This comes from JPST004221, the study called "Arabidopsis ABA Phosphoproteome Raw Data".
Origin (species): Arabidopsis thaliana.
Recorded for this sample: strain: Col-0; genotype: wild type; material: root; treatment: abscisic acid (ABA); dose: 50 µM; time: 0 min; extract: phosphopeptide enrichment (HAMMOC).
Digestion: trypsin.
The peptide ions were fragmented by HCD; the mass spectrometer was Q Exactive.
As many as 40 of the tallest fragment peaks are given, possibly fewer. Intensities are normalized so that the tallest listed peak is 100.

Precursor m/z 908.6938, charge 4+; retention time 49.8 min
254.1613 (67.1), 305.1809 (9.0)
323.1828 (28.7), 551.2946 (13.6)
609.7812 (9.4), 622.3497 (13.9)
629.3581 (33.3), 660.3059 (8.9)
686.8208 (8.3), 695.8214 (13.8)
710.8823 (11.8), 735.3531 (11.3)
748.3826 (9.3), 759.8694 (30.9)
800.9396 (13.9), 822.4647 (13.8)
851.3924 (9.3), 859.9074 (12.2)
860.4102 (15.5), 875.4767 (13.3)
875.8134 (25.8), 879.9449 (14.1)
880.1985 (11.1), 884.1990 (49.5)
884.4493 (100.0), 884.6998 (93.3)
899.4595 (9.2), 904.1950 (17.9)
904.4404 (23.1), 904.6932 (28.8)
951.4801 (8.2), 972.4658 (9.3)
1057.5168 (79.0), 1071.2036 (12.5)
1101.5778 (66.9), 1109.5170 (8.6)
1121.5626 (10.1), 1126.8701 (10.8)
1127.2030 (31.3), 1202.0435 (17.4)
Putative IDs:
  RPS[+79.9663]PAKDASVETAKPDAAASGEGEKPVAVTEAEGTK | 80%
  RPSPAKDAS[+79.9663]VETAKPDAAASGEGEKPVAVTEAEGTK | 10%
Localization is not certain.
Precursor neutral mass: 3630.746 Da
Peak labels, taking the likeliest candidate: 254.16 b2+; 305.18 y3+; 323.18 b3-H3PO4+; 551.29 y11++; 609.78 b11++; 660.31 b12++; 686.82 b13-H2O++; 695.82 b13++; 710.88 b14-H3PO4++; 735.35 y7+; 759.87 b14++; 884.20 parent-H3PO4++++; 884.45 parent-H3PO4++++ M+1; 884.70 parent-H3PO4++++ M+2; 904.20 parent-H2O++++; 904.44 parent-NH3++++; 904.69 parent-NH3++++ M+1; 951.48 y20++; 972.47 b19++; 1057.52 y22++; 1071.20 y33+++; 1101.58 y11+; 1121.56 y23++; 1126.87 y34+++; 1127.20 y34+++ M+1; 1202.04 b24++